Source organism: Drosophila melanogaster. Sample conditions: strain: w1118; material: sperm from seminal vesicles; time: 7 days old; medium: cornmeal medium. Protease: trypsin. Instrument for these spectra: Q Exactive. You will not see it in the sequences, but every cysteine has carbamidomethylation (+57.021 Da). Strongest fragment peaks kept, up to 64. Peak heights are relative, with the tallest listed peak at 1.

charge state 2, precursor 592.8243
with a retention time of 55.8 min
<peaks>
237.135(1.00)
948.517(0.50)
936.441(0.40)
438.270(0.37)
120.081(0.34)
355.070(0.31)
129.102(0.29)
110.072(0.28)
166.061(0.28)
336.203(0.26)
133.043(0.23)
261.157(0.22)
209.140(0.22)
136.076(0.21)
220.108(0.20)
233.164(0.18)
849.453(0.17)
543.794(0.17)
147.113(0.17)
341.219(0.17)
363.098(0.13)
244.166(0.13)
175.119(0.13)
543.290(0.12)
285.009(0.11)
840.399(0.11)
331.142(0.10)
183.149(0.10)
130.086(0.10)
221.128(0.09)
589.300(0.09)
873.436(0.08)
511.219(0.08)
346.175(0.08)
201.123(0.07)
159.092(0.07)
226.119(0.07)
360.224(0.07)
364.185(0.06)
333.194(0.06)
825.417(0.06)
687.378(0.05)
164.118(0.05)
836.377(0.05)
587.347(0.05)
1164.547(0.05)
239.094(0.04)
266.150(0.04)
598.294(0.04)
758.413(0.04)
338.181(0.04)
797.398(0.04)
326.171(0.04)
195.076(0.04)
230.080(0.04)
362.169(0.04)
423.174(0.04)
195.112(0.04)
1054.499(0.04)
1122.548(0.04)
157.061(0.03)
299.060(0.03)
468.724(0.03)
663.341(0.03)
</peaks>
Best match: VHVFDLNVNK
Conf.: 99%
Formula: C54H85N15O15
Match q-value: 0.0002
Taxon: Drosophila melanogaster
Observed mass: 1183.634 Da
Stretches of unproven order: F4-D5, L6-N7
Annotated peaks:
<peaks>
237.135(1.00) b2
948.517(0.50) y8
936.441(0.40) unassigned
438.270(0.37) unassigned
120.081(0.34) imm F
355.070(0.31) unassigned
129.102(0.29) y1-H2O
110.072(0.28) imm H
166.061(0.28) unassigned
336.203(0.26) b3
133.043(0.23) unassigned
261.157(0.22) y2
209.140(0.22) a2
136.076(0.21) unassigned
220.108(0.20) unassigned
233.164(0.18) unassigned
849.453(0.17) y7
543.794(0.17) unassigned
147.113(0.17) y1
341.219(0.17) unassigned
363.098(0.13) unassigned
244.166(0.13) unassigned
175.119(0.13) unassigned
543.290(0.12) y9 2+
285.009(0.11) unassigned
840.399(0.11) unassigned
331.142(0.10) unassigned
183.149(0.10) unassigned
130.086(0.10) y1-NH3
221.128(0.09) unassigned
589.300(0.09) unassigned
873.436(0.08) unassigned
511.219(0.08) unassigned
346.175(0.08) unassigned
201.123(0.07) unassigned
159.092(0.07) unassigned
226.119(0.07) unassigned
360.224(0.07) y3
364.185(0.06) unassigned
333.194(0.06) unassigned
825.417(0.06) b7
687.378(0.05) unassigned
164.118(0.05) unassigned
836.377(0.05) unassigned
587.347(0.05) y5
1164.547(0.05) unassigned
239.094(0.04) unassigned
266.150(0.04) unassigned
598.294(0.04) b5
758.413(0.04) unassigned
338.181(0.04) unassigned
797.398(0.04) unassigned
326.171(0.04) unassigned
195.076(0.04) unassigned
230.080(0.04) unassigned
362.169(0.04) int. VFD
423.174(0.04) unassigned
195.112(0.04) unassigned
1054.499(0.04) unassigned
1122.548(0.04) unassigned
157.061(0.03) unassigned
299.060(0.03) unassigned
468.724(0.03) unassigned
663.341(0.03) unassigned
</peaks>
Another precursor seems to contribute: LSYM(+15.99)PIDVCQNPPPK/3 at m/z 592.29, with 201.123 (b2), 244.166 (y2), 341.219 (y3), 364.185 (b3), 438.270 (y4), 511.219 (b4), 840.399 (y7), 1054.499 (y9)